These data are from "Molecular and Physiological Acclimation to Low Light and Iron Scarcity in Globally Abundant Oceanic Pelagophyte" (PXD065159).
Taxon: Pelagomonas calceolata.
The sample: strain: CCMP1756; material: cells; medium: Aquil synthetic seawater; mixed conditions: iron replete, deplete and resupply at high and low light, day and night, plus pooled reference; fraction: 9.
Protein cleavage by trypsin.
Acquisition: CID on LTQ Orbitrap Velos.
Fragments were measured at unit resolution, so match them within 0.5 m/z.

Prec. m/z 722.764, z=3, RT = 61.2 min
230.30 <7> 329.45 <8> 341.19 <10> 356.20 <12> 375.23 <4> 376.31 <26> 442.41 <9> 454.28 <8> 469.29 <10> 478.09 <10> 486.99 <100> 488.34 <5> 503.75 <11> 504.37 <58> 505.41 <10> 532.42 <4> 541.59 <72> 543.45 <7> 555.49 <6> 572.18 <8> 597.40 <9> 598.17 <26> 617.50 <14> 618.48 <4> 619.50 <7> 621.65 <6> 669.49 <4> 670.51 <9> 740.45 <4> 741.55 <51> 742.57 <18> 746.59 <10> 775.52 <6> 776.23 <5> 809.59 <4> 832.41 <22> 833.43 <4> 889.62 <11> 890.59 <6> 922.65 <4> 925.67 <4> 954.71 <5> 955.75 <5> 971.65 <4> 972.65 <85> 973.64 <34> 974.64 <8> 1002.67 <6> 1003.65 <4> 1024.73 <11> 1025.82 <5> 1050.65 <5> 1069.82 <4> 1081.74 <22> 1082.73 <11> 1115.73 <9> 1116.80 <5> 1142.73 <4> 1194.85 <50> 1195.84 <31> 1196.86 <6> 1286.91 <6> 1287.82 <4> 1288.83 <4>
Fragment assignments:
y1+ 376.31
y2+ 504.37
y3+ 617.50
y4+ 746.59
y6+ 972.65
y6++ 486.99
y7++ 543.45
y8+ 1142.73
y8++ 572.18
y9++ 621.65
b1+ 329.45
b4+ 670.51
b5+ 741.55
b7+ 925.67
b8+ 1024.73
b9+ 1081.74
b9++ 541.59
b10+ 1194.85
b10++ 598.17
b13++ 775.52
b14++ 832.41
y6-H2O+ 954.71
b9-H2O++ 532.42
y2+ isotope 505.41
y3+ isotope 618.48
b5+ isotope 742.57
y6+ isotope 973.64
b8+ isotope 1025.82
b9+ isotope 1082.73
b10+ isotope 1195.84
Likeliest peptide: [+229.1629]-VVEIAPSVGLPEELQK[+229.1629] (0.99)
Modifications: a TMT 6/10/11-plex tag on the N-terminus and a TMT 6/10/11-plex tag on K16 | Formula: C93[13C]8H170N20[15N]2O29 | Monoisotopic mass: 2165.2713 Da | Matched intensity: 77% | Bond coverage: 11 of 15 | Source protein: Pyruvate carboxylase (PCAL00307_LOCUS16848, A0A7S4A250) | Residues: 266-281 | Neutral mass: 2165.270 Da | Residues the ladder does not order: V2-I4, P6-S7, P11-E12